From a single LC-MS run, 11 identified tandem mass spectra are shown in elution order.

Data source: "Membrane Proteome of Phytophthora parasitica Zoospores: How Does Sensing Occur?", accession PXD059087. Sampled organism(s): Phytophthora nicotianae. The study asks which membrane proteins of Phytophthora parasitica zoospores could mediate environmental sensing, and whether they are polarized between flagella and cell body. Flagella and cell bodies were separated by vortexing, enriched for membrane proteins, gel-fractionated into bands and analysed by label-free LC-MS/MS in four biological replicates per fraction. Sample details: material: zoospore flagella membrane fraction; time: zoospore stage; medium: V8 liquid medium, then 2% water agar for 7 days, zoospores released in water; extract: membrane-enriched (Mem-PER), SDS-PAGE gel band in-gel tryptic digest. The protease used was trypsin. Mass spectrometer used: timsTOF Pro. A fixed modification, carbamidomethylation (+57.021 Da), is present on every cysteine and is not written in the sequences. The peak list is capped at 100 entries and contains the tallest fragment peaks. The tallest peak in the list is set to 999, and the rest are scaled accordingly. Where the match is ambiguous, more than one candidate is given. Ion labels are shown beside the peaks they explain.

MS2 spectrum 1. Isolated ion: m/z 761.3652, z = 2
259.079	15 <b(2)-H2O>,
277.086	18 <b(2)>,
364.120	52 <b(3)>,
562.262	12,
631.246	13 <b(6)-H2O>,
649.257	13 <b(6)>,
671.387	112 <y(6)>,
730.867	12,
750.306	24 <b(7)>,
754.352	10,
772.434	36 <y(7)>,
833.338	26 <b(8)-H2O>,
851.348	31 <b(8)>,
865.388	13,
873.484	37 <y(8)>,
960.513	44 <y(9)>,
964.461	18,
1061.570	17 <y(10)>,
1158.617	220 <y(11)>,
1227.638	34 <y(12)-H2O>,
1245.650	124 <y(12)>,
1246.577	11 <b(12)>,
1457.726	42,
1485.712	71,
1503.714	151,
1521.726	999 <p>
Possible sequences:
1. M[+15.9949]ESPTSTTPLNATR [0.99]
Calculated mass: 1520.7141 Da; Backbone bonds with an ion: 8 of 13; Order taken from the database: M1-E2, P9-A12, T13-R14

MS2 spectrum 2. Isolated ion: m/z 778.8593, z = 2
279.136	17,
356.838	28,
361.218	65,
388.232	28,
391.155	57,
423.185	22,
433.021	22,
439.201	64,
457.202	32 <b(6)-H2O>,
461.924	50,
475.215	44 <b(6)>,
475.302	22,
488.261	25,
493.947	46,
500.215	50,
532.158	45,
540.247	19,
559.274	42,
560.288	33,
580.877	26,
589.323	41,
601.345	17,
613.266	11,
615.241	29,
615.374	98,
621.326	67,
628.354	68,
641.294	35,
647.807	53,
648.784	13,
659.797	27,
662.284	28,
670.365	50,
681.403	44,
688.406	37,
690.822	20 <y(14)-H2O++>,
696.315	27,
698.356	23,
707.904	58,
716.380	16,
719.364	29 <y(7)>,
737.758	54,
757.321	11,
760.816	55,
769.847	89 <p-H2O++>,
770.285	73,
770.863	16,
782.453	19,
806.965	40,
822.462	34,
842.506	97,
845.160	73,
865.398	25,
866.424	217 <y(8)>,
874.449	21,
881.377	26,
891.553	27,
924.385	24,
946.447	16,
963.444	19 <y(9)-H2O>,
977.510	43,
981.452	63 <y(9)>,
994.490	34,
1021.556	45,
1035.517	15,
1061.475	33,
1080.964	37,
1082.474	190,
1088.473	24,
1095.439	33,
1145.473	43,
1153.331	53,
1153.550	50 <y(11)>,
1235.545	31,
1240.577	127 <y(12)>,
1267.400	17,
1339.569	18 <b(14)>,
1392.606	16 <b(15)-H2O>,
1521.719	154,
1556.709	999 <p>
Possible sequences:
1. ASSASATDFSDAEVAK [0.90]
Calculated mass: 1555.7002 Da; Backbone bonds with an ion: 7 of 15; Order taken from the database: A1-A4, S10-V14, A15-K16

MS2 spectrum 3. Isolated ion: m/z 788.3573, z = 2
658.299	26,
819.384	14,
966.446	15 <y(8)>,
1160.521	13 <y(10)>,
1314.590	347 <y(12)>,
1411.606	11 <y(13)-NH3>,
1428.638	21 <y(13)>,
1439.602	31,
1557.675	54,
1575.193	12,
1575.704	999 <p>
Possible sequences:
1. FNPGGHFQEVSGYH [0.90]
Calculated mass: 1574.6902 Da; Backbone bonds with an ion: 4 of 13; Order taken from the database: P3-G4, G5-H6, F7-H14

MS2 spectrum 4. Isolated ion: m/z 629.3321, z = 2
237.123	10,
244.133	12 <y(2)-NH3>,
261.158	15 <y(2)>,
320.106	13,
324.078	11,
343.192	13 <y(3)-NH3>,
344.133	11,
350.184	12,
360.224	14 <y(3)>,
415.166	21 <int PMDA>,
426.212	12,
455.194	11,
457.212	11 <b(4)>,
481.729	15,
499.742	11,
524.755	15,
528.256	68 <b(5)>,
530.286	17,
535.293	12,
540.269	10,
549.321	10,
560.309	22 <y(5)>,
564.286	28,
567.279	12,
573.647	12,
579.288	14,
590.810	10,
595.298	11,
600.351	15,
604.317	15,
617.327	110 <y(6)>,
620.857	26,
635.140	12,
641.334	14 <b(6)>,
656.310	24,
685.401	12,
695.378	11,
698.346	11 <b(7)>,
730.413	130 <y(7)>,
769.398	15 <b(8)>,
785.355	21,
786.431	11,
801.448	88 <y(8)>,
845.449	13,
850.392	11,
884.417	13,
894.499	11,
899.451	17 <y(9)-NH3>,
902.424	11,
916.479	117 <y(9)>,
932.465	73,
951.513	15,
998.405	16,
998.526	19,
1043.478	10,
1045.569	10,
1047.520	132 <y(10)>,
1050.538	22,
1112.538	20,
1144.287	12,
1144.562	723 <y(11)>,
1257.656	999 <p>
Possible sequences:
1. IPMDAIGAEVNK [0.99]
Calculated mass: 1256.6435 Da; Backbone bonds with an ion: 10 of 11; Order taken from the database: N11-K12

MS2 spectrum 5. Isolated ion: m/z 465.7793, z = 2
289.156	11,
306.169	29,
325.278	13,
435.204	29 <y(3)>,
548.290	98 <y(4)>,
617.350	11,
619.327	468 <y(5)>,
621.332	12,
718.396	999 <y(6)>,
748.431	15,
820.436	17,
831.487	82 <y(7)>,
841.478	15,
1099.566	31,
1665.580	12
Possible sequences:
1. VIVAIEMR [0.99]
Calculated mass: 929.5368 Da; Backbone bonds with an ion: 5 of 7; Order taken from the database: E6-R8

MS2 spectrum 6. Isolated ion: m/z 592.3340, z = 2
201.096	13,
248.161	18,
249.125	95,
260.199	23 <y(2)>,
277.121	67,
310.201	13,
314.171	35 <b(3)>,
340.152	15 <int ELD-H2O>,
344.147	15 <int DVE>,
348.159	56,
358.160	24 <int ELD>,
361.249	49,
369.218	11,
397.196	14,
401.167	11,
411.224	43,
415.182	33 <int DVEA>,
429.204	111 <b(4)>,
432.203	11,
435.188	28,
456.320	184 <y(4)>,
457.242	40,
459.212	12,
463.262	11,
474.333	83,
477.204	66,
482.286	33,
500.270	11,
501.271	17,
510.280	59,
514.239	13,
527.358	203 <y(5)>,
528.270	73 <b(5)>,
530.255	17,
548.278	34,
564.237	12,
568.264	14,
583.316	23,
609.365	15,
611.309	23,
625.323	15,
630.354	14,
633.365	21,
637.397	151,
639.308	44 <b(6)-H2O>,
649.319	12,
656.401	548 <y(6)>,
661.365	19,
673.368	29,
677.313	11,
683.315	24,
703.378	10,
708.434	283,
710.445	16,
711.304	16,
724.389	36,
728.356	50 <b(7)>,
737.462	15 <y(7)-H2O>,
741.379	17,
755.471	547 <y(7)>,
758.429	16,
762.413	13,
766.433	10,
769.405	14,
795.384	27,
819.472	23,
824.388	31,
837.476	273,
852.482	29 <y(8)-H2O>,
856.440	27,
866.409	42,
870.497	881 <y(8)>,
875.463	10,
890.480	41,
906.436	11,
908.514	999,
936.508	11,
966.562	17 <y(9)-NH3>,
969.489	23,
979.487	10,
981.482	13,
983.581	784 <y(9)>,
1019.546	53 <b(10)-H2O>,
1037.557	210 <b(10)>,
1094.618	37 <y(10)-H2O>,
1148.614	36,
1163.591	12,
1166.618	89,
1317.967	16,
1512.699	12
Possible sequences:
1. AELDVEAPVLK [0.99]
Calculated mass: 1182.6496 Da; Backbone bonds with an ion: 8 of 10; Order taken from the database: A1-E2, P8-V9

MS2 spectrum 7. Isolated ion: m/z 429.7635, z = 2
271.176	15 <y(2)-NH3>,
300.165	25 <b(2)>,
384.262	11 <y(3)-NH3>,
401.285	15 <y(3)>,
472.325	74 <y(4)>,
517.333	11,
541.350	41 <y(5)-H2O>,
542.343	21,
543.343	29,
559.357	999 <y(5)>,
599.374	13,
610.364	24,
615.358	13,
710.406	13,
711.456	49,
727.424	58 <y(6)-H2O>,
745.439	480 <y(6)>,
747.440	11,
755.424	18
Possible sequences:
1. LWSALIR [0.99]
Calculated mass: 857.5123 Da; Backbone bonds with an ion: 4 of 6; Order taken from the database: L5-R7

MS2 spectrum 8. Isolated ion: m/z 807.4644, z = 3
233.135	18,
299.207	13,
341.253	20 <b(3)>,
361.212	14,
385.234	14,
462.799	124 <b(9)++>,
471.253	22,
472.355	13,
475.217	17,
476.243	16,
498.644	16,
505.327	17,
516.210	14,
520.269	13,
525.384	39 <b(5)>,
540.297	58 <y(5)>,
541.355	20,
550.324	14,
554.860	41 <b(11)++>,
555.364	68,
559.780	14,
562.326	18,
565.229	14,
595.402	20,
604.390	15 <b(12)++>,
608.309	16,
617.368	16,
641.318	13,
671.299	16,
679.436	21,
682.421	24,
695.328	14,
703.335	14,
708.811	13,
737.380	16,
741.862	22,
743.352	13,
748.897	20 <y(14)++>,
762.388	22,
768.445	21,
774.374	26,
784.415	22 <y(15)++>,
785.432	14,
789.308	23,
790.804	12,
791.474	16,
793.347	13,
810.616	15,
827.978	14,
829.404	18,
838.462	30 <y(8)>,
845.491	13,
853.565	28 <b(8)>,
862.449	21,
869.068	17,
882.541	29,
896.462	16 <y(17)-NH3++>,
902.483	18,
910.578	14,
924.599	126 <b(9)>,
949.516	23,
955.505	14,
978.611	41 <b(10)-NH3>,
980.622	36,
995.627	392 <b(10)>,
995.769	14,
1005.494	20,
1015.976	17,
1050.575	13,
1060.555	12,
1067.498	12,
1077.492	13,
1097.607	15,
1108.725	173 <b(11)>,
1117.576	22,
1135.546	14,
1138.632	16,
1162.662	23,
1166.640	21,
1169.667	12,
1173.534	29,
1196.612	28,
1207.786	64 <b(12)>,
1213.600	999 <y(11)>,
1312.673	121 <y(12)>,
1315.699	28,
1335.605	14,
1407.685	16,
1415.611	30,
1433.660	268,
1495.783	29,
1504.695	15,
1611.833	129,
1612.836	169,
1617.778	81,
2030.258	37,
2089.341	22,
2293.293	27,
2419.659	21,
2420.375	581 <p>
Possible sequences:
1. KVILASLQAALVPYDANIHNAAK [0.90]
Calculated mass: 2419.3587 Da; Backbone bonds with an ion: 9 of 22; Order taken from the database: K1-I3, L4-A5, S6-Q8, P13-D15, A16-I18, H19-K23

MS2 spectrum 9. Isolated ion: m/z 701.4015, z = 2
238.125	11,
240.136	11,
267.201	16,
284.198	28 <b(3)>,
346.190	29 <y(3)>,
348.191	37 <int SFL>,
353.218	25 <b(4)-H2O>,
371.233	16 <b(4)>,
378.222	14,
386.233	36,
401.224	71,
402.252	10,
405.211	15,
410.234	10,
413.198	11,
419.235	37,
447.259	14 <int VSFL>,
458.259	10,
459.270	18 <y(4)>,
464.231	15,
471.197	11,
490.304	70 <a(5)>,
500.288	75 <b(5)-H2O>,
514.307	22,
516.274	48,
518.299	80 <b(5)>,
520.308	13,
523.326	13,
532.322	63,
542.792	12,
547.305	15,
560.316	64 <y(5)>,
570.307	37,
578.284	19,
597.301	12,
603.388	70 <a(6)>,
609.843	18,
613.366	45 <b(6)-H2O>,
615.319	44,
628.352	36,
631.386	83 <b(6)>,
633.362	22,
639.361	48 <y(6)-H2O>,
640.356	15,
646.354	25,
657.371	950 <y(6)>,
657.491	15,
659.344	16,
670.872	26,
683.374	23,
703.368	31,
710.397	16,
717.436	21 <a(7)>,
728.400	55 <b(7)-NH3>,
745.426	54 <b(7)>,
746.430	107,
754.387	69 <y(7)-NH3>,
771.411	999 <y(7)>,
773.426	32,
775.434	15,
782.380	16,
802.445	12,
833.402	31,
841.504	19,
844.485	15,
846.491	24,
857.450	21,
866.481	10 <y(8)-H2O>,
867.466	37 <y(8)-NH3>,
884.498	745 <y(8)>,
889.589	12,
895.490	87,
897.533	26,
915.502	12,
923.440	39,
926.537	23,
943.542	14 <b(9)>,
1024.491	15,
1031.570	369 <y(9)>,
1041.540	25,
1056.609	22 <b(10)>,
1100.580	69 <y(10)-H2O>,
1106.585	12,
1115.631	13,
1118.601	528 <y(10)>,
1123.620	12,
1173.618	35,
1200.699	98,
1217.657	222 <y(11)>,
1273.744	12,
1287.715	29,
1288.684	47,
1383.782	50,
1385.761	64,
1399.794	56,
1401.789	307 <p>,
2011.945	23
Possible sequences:
1. LAVSFLNPTLNGR [0.99]
Calculated mass: 1400.7776 Da; Backbone bonds with an ion: 9 of 12; Order taken from the database: L1-A2, N11-R13

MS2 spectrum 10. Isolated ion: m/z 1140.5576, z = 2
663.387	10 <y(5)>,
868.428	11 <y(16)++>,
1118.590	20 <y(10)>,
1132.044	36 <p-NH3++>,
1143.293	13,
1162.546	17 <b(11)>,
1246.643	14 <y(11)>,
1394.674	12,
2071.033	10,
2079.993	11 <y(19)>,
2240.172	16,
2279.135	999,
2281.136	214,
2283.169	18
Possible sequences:
1. VTTENPSTGFQPDSGVIEVFR [0.90]
Calculated mass: 2279.1070 Da; Backbone bonds with an ion: 5 of 20; Order taken from the database: V1-T2, T3-N5, P6-F10, P12-V16, I17-R21

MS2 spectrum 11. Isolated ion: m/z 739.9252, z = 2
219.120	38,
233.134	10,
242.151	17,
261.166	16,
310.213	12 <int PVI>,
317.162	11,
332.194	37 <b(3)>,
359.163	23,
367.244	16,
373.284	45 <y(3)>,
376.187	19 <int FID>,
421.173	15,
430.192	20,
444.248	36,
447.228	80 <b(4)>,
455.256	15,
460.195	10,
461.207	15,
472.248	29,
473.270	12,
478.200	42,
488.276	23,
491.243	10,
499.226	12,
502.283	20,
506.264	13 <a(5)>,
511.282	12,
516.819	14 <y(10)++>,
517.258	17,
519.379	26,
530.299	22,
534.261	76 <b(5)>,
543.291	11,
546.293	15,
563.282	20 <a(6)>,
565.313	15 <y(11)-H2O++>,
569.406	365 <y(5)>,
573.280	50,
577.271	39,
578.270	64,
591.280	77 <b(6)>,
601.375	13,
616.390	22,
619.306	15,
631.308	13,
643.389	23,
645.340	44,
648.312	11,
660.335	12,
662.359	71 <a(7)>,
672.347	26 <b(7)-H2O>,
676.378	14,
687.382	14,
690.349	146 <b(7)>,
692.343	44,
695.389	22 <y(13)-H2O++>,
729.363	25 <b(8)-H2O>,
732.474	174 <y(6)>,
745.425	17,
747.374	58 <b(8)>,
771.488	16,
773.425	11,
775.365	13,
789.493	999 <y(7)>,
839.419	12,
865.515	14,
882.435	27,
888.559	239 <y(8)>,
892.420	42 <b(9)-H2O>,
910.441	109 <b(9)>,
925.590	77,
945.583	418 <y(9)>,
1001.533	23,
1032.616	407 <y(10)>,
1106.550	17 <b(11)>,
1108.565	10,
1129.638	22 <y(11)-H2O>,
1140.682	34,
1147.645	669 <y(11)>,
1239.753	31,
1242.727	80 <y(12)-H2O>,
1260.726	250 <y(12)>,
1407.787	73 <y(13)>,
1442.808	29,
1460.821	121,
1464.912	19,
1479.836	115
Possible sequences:
1. AFIDSGVGYPVIIK [0.99]
Calculated mass: 1477.8181 Da; Backbone bonds with an ion: 10 of 13; Order taken from the database: P10-V11, I12-K14